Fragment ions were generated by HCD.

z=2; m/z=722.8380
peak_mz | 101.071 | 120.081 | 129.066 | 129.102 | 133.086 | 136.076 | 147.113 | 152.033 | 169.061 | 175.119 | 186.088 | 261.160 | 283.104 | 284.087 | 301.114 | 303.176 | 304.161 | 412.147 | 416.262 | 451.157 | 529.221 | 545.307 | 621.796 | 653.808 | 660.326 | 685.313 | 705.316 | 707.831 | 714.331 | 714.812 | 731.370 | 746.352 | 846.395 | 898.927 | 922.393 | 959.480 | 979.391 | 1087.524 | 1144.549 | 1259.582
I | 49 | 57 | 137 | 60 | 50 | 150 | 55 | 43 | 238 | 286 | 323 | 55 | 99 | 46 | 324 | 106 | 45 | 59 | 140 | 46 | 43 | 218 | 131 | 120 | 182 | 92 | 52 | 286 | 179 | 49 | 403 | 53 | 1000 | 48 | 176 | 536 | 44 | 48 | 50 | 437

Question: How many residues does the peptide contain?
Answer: Length: 13 residues.

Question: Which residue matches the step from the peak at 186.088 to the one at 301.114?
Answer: The step is 115.026; aspartate (D) has residue mass 115.027 and matches it.

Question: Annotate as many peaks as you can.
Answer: 101.071 imm. Q | 169.061 b2-NH3 | 175.119 y1 | 186.088 b2 | 283.104 b3-H2O | 284.087 b3-NH3 | 301.114 b3 | 303.176 y2 | 416.262 y3 | 545.307 y4 | 660.326 y5 | 685.313 y12-H2O++ | 714.331 prec-NH3++ | 731.370 y6 | 846.395 y7 | 959.480 y8 | 1087.524 y9 | 1144.549 y10 | 1259.582 y11

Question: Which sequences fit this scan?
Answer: GQDGQIDADELQR
Certainty: 0.99
Other candidates: none close

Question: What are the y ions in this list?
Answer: y1, y2, y3, y4, y5, y6, y7, y8, y9, y10 and y11.

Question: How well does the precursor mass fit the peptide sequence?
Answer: The m/z should be 722.8368 in theory, so the error is +1.7 ppm.

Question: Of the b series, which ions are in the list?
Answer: b2 and b3.

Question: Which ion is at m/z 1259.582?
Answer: m/z 1259.582: y11, the last 11 residues (DGQIDADELQR), charge 1+.